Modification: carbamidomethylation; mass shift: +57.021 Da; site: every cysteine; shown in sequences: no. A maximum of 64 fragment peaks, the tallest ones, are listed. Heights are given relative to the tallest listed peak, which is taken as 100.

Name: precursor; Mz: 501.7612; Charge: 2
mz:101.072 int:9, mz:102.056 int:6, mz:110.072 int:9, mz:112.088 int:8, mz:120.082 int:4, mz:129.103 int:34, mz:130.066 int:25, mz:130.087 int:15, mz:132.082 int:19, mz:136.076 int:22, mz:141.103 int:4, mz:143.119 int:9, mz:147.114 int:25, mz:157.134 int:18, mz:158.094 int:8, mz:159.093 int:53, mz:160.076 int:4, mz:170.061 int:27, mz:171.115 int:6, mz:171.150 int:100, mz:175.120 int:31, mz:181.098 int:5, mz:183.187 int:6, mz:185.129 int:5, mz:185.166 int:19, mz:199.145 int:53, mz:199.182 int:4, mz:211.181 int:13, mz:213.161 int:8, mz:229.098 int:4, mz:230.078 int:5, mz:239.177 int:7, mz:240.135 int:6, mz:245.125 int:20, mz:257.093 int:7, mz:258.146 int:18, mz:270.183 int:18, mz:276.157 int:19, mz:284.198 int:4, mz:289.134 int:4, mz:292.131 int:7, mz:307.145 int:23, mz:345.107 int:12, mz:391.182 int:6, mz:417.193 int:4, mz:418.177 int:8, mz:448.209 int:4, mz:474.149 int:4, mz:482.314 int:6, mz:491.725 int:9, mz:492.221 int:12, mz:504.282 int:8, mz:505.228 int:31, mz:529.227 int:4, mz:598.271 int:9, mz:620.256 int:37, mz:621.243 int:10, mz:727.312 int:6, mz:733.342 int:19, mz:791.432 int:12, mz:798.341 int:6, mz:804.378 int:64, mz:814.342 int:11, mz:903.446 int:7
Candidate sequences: {"VVAIDGGDEK": "secure, 99%"}
Modified residues: none
Elemental formula: C42H71N11O17
Calculated monoisotopic mass: 1001.5029 Da
Precursor error: +4.9 ppm
Intensity explained: 52%
Backbone bonds with an ion: 9 of 9
Neutral mass: 1001.508 Da
Residues whose order the peaks leave open: none
Annotation:
171.150	a2
804.378	y8
199.145	b2
620.256	y6
129.103	y1-H2O
505.228	y5
147.114	y1
276.157	y2
733.342	y7
157.134	internal-AI-CO
258.146	y2-H2O
270.183	b3
130.087	y1-NH3
345.107	internal-DGGD
143.119	internal-VA-CO
903.446	y9
391.182	y3
171.115	internal-VA
102.056	imm(E)
185.129	internal-AI
230.078	internal-DGG
284.198	internal-VAI
448.209	y4

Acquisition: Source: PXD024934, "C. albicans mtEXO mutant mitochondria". The origin of the sample is Candida albicans. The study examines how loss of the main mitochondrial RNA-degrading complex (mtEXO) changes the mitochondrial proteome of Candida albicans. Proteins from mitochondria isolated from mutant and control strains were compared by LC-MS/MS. Sample conditions: material: isolated mitochondria; extract: FASP trypsin digest. Proteolysis: trypsin. Instrument used: LTQ Orbitrap Elite. Fragmentation used: HCD.